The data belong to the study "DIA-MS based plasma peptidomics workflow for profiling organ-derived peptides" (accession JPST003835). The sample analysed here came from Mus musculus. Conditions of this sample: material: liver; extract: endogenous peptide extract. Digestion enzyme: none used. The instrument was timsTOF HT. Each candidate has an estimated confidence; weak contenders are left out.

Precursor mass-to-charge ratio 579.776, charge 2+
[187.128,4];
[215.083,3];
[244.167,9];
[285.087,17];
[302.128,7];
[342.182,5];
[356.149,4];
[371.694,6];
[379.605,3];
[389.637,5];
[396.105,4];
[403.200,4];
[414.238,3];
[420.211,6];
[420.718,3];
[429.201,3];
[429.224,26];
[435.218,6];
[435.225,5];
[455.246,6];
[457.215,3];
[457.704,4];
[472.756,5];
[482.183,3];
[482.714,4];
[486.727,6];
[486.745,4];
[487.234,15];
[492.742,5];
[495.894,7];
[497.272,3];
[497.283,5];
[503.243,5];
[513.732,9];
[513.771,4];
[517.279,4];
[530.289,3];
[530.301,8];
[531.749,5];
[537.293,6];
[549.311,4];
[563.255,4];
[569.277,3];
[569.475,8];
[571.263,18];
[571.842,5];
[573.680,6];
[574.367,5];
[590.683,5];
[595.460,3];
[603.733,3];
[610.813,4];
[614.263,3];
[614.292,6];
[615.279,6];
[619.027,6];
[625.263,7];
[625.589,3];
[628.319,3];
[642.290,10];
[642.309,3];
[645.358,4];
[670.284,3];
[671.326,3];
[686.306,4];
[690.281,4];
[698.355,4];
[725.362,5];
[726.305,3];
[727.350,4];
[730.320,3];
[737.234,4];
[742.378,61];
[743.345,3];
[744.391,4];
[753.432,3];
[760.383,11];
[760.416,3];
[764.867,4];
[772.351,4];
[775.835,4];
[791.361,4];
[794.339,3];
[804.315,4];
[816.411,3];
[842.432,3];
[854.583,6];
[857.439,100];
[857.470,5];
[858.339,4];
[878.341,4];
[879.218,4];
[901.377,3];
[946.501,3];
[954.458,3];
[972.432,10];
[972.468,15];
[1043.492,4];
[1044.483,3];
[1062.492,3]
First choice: WDPDKTGDKP, high
PTMs: none
Calculated mass: 1157.5353 Da
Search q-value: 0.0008
Protein: Succinate dehydrogenase [ubiquinone] iron-sulfur subunit, mitochondrial (Sdhb, Q9CQA3)
Residues: 49-58
Precursor neutral mass: 1157.537 Da
Residues the ladder does not order: G7-D8
Peak identities: 244.167: y2, 371.694: y7-18(2+), 429.224: y8(2+), 513.732: b9-17(2+), 571.263: precursor-17(2+), 614.292: a5, 625.263: b5-17, 642.290: b5, 645.358: y6, 726.305: b6-17, 742.378: y7-18, 743.345: b6, 760.383: y7, 857.439: y8, 954.458: y9-18, 972.468: y9, 1043.492: b9